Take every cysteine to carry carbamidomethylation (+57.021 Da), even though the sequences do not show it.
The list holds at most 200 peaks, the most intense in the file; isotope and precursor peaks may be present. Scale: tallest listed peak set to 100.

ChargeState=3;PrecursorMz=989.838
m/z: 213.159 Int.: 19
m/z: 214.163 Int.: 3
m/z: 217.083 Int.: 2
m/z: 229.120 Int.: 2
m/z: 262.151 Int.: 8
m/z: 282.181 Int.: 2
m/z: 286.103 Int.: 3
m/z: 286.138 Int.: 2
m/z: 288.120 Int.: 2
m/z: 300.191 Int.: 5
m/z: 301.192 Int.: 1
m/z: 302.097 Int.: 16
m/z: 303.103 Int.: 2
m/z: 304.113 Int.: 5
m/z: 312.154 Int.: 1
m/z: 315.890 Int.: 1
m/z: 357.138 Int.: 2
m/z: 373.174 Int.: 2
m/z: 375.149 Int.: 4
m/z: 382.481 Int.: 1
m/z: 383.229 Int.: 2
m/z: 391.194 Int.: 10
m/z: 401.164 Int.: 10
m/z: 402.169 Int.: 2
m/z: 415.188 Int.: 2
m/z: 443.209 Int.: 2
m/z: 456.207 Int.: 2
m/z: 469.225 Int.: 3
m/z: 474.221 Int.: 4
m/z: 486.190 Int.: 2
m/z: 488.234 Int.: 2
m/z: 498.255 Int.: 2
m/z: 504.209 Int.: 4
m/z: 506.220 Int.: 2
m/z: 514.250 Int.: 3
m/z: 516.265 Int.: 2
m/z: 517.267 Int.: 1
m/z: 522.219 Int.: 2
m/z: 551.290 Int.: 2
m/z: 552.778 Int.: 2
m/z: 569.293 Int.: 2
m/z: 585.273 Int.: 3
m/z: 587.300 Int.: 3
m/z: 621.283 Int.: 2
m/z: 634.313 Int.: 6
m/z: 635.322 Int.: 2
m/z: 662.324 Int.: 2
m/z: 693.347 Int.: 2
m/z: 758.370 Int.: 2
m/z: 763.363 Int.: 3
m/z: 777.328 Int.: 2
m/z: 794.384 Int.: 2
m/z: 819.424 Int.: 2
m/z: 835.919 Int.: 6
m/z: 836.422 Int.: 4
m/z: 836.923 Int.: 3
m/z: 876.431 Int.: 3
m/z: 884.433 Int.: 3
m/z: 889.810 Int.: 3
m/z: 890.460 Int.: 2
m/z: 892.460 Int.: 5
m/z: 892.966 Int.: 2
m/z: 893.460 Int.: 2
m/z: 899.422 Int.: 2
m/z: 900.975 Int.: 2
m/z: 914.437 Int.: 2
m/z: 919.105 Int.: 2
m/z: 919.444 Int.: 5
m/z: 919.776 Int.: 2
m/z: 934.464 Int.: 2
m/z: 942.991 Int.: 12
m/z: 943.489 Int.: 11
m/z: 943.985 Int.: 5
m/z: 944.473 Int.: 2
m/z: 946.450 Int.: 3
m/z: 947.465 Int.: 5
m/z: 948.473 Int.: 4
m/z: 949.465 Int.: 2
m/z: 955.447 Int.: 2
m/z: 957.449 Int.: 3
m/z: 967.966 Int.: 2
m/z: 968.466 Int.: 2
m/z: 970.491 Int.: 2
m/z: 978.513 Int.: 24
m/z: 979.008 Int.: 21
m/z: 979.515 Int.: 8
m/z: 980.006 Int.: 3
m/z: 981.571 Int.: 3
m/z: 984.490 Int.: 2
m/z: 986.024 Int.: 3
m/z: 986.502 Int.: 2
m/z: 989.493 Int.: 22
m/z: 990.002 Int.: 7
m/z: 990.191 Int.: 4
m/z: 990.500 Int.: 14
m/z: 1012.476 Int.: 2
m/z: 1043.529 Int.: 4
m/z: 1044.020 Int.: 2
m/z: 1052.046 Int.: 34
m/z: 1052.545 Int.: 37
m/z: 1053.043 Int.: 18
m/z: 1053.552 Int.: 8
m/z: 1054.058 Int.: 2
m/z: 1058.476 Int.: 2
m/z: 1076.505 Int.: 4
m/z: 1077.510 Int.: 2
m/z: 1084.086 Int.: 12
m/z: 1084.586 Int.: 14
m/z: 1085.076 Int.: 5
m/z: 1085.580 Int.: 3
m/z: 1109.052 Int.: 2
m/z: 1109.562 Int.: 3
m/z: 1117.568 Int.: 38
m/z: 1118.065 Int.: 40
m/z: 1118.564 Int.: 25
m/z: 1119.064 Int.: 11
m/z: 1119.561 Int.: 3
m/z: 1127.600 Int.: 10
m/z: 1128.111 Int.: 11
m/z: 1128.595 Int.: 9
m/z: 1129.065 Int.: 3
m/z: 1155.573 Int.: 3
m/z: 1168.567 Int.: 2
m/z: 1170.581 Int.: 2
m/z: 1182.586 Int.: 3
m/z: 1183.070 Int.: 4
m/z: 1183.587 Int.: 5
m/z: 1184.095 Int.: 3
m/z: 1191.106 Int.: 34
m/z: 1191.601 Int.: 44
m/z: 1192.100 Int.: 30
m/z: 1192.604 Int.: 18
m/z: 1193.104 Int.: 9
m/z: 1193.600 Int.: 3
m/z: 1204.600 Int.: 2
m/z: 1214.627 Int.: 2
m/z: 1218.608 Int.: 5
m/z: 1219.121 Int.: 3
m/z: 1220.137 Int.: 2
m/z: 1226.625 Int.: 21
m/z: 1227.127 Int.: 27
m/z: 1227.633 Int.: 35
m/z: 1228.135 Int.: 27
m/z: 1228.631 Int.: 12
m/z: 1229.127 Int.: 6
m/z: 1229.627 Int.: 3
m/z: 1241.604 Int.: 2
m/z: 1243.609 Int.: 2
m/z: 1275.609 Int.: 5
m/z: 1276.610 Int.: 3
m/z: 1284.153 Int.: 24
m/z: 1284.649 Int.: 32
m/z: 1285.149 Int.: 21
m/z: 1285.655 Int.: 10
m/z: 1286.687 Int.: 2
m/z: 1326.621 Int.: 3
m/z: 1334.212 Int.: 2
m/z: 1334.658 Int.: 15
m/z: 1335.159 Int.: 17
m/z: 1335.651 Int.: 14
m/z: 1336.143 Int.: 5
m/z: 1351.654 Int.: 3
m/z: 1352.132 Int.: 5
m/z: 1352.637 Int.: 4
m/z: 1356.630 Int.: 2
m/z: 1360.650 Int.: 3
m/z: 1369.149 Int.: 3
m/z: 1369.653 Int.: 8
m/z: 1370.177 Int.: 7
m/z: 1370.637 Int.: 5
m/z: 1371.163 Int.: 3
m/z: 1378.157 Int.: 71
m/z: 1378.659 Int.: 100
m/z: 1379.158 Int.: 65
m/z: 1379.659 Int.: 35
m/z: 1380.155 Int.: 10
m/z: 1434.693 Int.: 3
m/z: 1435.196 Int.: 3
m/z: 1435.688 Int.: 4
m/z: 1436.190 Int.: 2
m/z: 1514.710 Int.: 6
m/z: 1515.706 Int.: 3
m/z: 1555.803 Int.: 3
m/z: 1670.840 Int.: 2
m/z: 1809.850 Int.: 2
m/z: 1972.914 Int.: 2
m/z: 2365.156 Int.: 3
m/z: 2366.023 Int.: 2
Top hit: VISTDAFMFATIRPNNIEALEKDESR
Reliability: 0.99
Formula: C129H207N35O43S
Share of listed intensity explained: 74%
Protein: Electron transfer flavoprotein subunit alpha (BATR1942_12020, A0ABM5LZP2)
Residues: 144-169
Order taken from the database: R13-I17, S25-R26
Identified fragments:
1378.66 y24^2 isotope
1378.16 y24^2
1379.16 y24^2 2nd isotope
1191.60 y20^2 isotope
1118.07 y19^2 isotope
1117.57 y19^2
1052.55 y18^2 isotope
1379.66 y24^2 3rd isotope
1227.63 y21^2 2nd isotope
1191.11 y20^2
1052.05 y18^2
1284.65 y22^2 isotope
1192.10 y20^2 2nd isotope
1228.14 y21^2 3rd isotope
1227.13 y21^2 isotope
1118.56 y19^2 2nd isotope
1284.15 y22^2
978.51 y17^2
1285.15 y22^2 2nd isotope
979.01 y17^2 isotope
1226.63 y21^2
213.16 b2
1053.04 y18^2 2nd isotope
1192.60 y20^2 3rd isotope
1335.16 y23^2 isotope
1334.66 y23^2
1335.65 y23^2 2nd isotope
942.99 y16^2
943.49 y16^2 isotope
1119.06 y19^2 3rd isotope
391.19 y3
1285.66 y22^2 3rd isotope
1053.55 y18^2 3rd isotope
262.15 y2
979.52 y17^2 2nd isotope
1369.65 y24-NH3^2
634.31 y5
835.92 y14^2
892.46 y15^2
304.11 internal STD
300.19 b3
943.99 y16^2 2nd isotope
947.47 y8
1275.61 y22-NH3^2
1336.14 y23^2 3rd isotope
836.42 y14^2 isotope
375.15 internal STDA
1076.51 y9
948.47 y8 isotope
1435.69 y25^2 2nd isotope
1043.53 y18-NH3^2
1435.20 y25^2 isotope
1369.15 y24-H2O^2
1434.69 y25^2
876.43 y7
1182.59 y20-NH3^2
286.10 internal STD-H2O
214.16 b2 isotope
763.36 y6
836.92 y14^2 2nd isotope
587.30 b6
1109.56 y19-NH3^2 isotope
516.27 b5
984.49 a9
892.97 y15^2 isotope
1012.48 b9
1077.51 y9 isotope
282.18 b3-H2O
1670.84 y14
934.46 y16-NH3^2
1109.05 y19-NH3^2
1436.19 y25^2 3rd isotope
373.17 y6-H2O^2
893.46 y15^2 2nd isotope
506.22 y4
288.12 internal TDA
498.26 b5-H2O
217.08 internal TD
635.32 y5 isotope
569.29 b6-H2O
383.23 b4-H2O
443.21 internal EALE
517.27 b5 isotope
301.19 b3 isotope

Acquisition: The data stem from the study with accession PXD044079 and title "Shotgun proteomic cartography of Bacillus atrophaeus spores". The sample was prepared from Bacillus atrophaeus ATCC 9372. Recorded for this sample: strain: ATCC 9372; material: spores; extract: SDS-PAGE single band, trypsin digest. Enzyme used for proteolysis: trypsin. Measured on Q Exactive HF.